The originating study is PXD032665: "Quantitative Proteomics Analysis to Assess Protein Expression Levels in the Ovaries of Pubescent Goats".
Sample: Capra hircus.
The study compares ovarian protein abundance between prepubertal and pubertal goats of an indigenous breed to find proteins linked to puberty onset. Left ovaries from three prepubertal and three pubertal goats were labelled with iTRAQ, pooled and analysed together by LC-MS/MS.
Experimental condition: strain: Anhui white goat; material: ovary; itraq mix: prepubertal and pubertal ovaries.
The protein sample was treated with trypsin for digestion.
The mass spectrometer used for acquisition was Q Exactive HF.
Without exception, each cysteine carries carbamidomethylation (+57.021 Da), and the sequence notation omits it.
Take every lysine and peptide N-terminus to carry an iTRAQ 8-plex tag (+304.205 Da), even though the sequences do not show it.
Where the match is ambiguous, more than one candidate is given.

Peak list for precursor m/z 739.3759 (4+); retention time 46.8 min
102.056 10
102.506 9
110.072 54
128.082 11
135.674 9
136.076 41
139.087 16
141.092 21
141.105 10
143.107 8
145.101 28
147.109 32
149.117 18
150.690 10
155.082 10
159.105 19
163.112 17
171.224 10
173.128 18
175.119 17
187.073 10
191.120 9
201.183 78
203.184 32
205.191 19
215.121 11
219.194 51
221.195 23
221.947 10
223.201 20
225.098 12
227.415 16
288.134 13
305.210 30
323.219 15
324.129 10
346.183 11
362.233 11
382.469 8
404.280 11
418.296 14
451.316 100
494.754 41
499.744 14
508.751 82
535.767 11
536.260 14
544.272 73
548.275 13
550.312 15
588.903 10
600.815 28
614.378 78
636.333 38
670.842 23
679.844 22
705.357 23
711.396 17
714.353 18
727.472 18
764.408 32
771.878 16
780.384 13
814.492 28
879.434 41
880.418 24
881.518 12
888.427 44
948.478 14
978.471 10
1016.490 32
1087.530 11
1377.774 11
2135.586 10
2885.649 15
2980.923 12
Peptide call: GTSVDDHALASSNTDFAFSLYK
Match confidence: secure, 99%
Other contenders: nothing close
PTMs: only the fixed ones
Elemental formula: C117[13C]14H200N32[15N]2O43
Calculated mass: 2953.4919 Da
Precursor mass error: -5.9 ppm
Species: Capra hircus
Neutral mass: 2953.474 Da
Order not shown by the fragments: T2-S3, V4-D5, S12-N13, T14-D15, F16-F18
Peak identities: 451.316 (y1); 614.378 (y2); 727.472 (y3); 814.492 (y4); 362.233 (b1); 550.312 (b3); 764.408 (b5); 879.434 (b6); 1016.490 (b7); 508.751 (b7^2); 1087.530 (b8); 544.272 (b8^2); 600.815 (b9^2); 636.333 (b10^2); 679.844 (b11^2); 780.384 (b13^2); 888.427 (b15^2); 499.744 (b7-H2O^2); 670.842 (b11-H2O^2); 714.353 (b12-H2O^2); 771.878 (b13-NH3^2); 324.129 (internal DHA); 110.072 (imm(H)); 136.076 (imm(Y)); 305.210 (whole tag)